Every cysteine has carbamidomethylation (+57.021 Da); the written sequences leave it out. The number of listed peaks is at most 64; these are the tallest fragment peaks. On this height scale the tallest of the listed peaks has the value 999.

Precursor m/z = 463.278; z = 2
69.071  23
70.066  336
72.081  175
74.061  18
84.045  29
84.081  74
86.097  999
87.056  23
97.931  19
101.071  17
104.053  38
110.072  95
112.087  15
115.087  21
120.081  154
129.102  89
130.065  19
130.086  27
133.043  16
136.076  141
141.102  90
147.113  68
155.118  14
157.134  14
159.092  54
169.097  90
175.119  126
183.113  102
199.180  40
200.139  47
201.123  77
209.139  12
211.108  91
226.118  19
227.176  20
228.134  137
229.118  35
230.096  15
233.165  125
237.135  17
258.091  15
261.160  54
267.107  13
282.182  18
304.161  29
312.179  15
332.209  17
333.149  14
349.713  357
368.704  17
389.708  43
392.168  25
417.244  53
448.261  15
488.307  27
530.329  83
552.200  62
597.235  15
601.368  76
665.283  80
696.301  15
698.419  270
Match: INPALLER
Conf.: high
Modifications: none
Share of listed intensity explained: 61%
Backbone bonds with an ion: 6 of 7
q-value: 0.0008
Protein: Small monomeric GTPase (NEMVEDRAFT_v1g240618, A7RTS1)
Measured neutral mass: 924.541 Da
Residues the ladder does not order: I1-N2
Peak identities: 86.097 [imm. L/I] | 349.713 [y_6++] | 70.066 [imm. P] | 698.419 [y_6] | 228.134 [b_2] | 175.119 [y_1] | 211.108 [b_2-NH3] | 169.097 [internal-PA] | 141.102 [internal-PA-CO] | 530.329 [y_4] | 601.368 [y_5] | 417.244 [y_3] | 200.139 [a_2] | 199.180 [internal-LL-CO] | 84.045 [imm. E-H2O] | 304.161 [y_2] | 87.056 [imm. N] | 227.176 [internal-LL] | 282.182 [internal-PAL] | 112.087 [imm. R-NH3]

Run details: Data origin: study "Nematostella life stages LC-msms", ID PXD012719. Sample source (organism): Nematostella vectensis. Protease: trypsin. Spectra from Q Exactive, fragmentation method HCD.